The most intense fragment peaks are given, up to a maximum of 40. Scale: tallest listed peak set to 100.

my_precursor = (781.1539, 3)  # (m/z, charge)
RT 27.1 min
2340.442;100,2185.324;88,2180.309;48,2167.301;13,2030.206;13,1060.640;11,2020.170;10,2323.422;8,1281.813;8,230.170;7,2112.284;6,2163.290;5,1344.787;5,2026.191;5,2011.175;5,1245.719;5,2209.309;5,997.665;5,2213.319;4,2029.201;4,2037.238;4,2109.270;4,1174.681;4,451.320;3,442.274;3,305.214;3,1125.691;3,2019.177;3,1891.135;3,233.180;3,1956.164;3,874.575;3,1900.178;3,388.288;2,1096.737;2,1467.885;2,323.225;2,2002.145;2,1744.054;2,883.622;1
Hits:
  [TMTpro]-HK[TMTpro]ADNAVNK[TMTpro]K[TMTpro]: strong
Mods: a TMTpro tag on the N-terminus, a TMTpro tag on K2, a TMTpro tag on K9 and a TMTpro tag on K10; Chemical formula: C79[13C]28H181N21[15N]8O27; Matched intensity: 15%; Cleavages seen: 8 of 9; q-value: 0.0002; Residues whose order the peaks leave open: A3-D4
Matched peaks: {"y1": 451.320, "y2": 883.622, "y3": 997.665, "y4": 1096.737, "y6": 1281.813, "y8": 1467.885, "y9": 1900.178, "b1": 442.274, "b2": 874.575, "b4": 1060.640, "b5": 1174.681, "b6": 1245.719, "b7": 1344.787, "b9": 1891.135, "whole tag": 305.214}

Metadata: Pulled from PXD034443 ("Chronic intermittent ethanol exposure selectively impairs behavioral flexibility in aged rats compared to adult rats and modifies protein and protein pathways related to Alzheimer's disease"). Sample organism: Rattus norvegicus. Recorded for this sample: material: hippocampus; time: young adult (8 weeks old at start); tmt mix: ethanol gavage and water gavage rats; fraction: 16. Digestion enzyme: trypsin. The instrument used was Q Exactive HF.